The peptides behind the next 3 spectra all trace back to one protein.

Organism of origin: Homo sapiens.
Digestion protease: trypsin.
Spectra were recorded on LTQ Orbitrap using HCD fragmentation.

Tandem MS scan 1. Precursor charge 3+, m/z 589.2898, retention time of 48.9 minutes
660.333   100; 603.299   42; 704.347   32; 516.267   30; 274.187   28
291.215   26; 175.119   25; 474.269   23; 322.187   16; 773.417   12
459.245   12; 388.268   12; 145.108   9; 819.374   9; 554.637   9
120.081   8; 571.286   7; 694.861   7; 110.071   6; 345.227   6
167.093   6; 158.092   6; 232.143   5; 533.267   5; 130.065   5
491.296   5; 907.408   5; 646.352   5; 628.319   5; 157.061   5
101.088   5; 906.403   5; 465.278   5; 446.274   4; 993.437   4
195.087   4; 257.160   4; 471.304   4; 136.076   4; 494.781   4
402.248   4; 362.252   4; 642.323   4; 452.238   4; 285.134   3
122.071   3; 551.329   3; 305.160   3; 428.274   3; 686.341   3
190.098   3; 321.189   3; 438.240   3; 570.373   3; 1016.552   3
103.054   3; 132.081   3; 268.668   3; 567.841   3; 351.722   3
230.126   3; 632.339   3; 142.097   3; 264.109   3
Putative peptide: [iTRAQ4plex]-SLEDALSSDTSGHFR
Certainty: confident
Also possible: none found
Interpreted peaks:
110.07	H immonium
120.08	F immonium
145.11	cleaved tag
158.09	y1-17
167.09	GH-28 internal
175.12	y1
195.09	GH internal
230.13	y3^2
232.14	b1
285.13	HF internal
305.16	y2-17
322.19	y2
345.23	b2
446.27	a3
459.25	y3
474.27	b3
516.27	y4
571.29	b4-18
603.30	y5
632.34	a5
642.32	b5-18
660.33	b5
686.34	y6-18
704.35	y6
773.42	b6
819.37	y7
906.40	y8
907.41	y8 13C
993.44	y9

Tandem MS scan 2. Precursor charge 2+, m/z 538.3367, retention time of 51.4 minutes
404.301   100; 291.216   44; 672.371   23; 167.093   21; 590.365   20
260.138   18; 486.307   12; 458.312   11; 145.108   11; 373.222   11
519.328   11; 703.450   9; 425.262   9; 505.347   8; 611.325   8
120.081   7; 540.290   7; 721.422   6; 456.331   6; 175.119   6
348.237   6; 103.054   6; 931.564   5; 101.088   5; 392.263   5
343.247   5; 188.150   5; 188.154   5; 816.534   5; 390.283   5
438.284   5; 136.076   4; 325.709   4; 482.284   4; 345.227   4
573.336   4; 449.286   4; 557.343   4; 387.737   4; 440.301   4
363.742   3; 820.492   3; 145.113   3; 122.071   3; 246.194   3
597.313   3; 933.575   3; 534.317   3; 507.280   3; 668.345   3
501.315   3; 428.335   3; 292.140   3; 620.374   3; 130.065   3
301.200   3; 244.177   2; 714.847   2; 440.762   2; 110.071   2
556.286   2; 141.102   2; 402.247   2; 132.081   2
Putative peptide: [iTRAQ4plex]-DLIADLK[iTRAQ4plex]
Certainty: probable
Also possible: none found
Interpreted peaks:
260.14	b1
291.22	y1
345.23	a2
373.22	b2
404.30	y2
458.31	a3
486.31	b3
501.32	y3-18
519.33	y3
557.34	b4
573.34	y4-17
590.37	y4
672.37	b5
703.45	y5
816.53	y6

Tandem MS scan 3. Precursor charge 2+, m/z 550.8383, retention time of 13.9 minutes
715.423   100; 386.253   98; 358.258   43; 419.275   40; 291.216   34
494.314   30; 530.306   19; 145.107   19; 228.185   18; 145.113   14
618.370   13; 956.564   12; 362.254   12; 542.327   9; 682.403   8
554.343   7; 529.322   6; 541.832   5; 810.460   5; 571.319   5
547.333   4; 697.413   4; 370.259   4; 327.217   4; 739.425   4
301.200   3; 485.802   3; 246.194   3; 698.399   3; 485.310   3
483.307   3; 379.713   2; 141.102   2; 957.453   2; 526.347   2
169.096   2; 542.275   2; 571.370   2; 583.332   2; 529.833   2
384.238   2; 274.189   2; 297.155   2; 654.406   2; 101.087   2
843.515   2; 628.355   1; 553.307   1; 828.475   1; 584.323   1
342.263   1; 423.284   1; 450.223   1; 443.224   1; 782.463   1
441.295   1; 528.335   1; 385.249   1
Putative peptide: [Acetyl]-AK[iTRAQ4plex]PAQGAK[iTRAQ4plex]
Certainty: confident
Also possible: none found
Interpreted peaks:
141.10	PA-28 internal
169.10	PA internal
274.19	y1-17
291.22	y1
297.16	PAQ internal
342.26	K[iTRAQ4plex]P-28 internal
358.26	a2
362.25	y2
370.26	K[iTRAQ4plex]P internal
386.25	b2
419.28	y3
441.30	K[iTRAQ4plex]PA internal
483.31	b3
485.80	y7-17^2
494.31	y7^2
526.35	a4
529.32	y4-18
530.31	y4-17
541.83	prec-18^2
542.33	prec-17^2
547.33	y4
554.34	b4
618.37	y5
654.41	a5
682.40	b5
698.40	y6-17
715.42	y6
739.43	b6
782.46	a7
810.46	b7

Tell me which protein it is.
Annexin A6 (ANXA6, P08133).

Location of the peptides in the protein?
AKPAQGAK (2-9), DLIADLK (69-75), SLEDALSSDTSGHFR (484-498).

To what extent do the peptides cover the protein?
Coverage = 30/673 residues = 4%.